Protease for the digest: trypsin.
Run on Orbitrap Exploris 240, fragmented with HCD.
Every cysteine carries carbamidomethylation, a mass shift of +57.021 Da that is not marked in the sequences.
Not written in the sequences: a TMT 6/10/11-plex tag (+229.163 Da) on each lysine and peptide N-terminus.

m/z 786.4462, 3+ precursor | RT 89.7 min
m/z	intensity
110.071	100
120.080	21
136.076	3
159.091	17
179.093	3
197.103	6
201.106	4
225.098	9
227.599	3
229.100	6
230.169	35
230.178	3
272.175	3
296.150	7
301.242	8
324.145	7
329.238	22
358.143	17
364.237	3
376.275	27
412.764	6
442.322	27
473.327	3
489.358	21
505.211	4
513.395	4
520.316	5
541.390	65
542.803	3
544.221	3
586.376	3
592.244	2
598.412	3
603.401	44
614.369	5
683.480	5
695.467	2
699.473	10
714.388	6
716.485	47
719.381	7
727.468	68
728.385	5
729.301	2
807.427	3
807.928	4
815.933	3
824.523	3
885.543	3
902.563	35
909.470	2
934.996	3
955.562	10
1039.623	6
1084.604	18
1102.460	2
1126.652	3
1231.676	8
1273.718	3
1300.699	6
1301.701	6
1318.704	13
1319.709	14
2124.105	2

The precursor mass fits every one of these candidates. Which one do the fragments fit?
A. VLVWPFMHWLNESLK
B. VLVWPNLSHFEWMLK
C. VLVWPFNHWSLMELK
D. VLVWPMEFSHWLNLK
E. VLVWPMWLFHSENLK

Option D: VLVWPMEFSHWLNLK. Count of matched b and y ions: 9 for A, 9 for B, 9 for C, 21 for D and 11 for E.

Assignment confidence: 99%
Fragment annotation:
- H immonium, 110.071
- F immonium, 120.080
- W immonium, 159.091
- internal SH-CO, 197.103
- internal PM-CO, 201.106
- internal SH, 225.098
- internal PM, 229.100
- tag ion, 230.169
- internal HW-CO, 296.150
- a_1, 301.242
- internal HW, 324.145
- b_1, 329.238
- internal PME, 358.143
- y_1, 376.275
- b_2, 442.322
- y_2, 489.358
- internal PMEF, 505.211
- a_3, 513.395
- y_6++, 520.316
- b_3, 541.390
- internal WPME, 544.221
- y_3-NH3, 586.376
- internal PMEFS, 592.244
- y_3, 603.401
- a_4, 699.473
- y_4, 716.485
- b_10-H2O++, 719.381
- b_4, 727.468
- b_10++, 728.385
- internal PMEFSH, 729.301
- y_11-NH3++, 807.427
- y_11-NH3++ isotope, 807.928
- y_11++, 815.933
- b_5, 824.523
- y_5-NH3, 885.543
- y_5, 902.563
- b_13++, 934.996
- b_6, 955.562
- y_6, 1039.623
- b_7, 1084.604
- y_7, 1126.652
- b_8, 1231.676
- y_8, 1273.718
- b_9-H2O, 1300.699
- b_9-H2O isotope, 1301.701
- b_9, 1318.704
- b_9 isotope, 1319.709